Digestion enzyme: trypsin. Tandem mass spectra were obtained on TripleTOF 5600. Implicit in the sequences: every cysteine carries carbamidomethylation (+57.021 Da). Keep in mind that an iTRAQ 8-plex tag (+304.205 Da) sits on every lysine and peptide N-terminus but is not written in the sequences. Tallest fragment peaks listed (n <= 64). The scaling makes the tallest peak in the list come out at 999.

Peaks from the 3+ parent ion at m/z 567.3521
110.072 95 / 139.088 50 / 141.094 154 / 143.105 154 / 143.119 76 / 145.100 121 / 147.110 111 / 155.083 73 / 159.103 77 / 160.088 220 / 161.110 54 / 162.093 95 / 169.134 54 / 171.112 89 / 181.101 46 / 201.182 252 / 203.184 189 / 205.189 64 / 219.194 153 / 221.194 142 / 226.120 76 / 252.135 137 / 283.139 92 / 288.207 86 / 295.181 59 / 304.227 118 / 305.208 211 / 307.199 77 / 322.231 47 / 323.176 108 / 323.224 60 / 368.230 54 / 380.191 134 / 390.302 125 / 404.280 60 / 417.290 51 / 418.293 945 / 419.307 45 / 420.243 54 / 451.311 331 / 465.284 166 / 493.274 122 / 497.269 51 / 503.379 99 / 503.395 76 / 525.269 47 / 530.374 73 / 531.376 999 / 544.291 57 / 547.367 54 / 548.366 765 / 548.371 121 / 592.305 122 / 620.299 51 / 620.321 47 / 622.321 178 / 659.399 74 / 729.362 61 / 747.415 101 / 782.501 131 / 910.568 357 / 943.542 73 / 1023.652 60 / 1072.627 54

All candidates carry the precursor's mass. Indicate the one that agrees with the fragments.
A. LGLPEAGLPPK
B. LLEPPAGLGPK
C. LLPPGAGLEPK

Answer: C

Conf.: very strong, 99%
Ions assigned:
y1	451.311
y2	548.371
y8	1072.627
b1	418.293
b2	531.376
b5	782.501
b7	910.568
b8	1023.652
y3-H2O	659.399
a1	390.302
a2	503.379
internal PGA	226.120
internal PPG	252.135
internal PGAG	283.139
internal PPGAG	380.191
internal PPGAGL	493.274